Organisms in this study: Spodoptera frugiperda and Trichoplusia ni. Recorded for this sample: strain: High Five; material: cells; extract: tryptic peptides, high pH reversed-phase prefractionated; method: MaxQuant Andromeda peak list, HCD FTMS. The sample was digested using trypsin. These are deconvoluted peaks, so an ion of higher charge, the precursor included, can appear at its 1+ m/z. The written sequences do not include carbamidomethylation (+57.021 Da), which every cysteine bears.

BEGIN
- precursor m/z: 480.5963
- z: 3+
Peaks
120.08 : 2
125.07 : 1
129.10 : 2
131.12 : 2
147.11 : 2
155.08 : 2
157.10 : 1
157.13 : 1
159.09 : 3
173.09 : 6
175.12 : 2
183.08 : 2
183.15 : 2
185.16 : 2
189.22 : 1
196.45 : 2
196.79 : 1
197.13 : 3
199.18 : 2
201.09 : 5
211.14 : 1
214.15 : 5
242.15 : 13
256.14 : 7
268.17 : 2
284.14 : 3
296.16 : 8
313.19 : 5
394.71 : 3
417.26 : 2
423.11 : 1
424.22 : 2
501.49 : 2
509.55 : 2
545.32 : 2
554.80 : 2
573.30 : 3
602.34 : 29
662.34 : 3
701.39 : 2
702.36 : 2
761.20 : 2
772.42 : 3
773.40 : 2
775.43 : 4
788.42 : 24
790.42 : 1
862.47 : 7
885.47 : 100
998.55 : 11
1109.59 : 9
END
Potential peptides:
#1 EALQLPWGQGGKR (99%)
PTMs: none
Chemical formula: C64H102N20O18
Cleavages seen: 8 of 12
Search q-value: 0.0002
Species: Trichoplusia ni
Order not fixed by the main ion series: E1-A2, L3-Q4, G10-K12
Assignments: 159.09: immonium W | 173.09: a2 | 175.12: y1 | 183.08: b2-H2O | 183.15: internal-LP-CO | 201.09: b2 | 211.14: internal-LP | 214.15: internal-LQ-CO | 242.15: internal-LQ | 256.14: internal-PW-CO | 284.14: internal-PW | 296.16: b3-H2O | 313.19: internal-ALQ | 394.71: y7++ | 417.26: y4 | 424.22: b4-H2O | 545.32: y5 | 602.34: y6 | 788.42: y7 | 885.47: y8 | 998.55: y9 | 1109.59: y10-NH3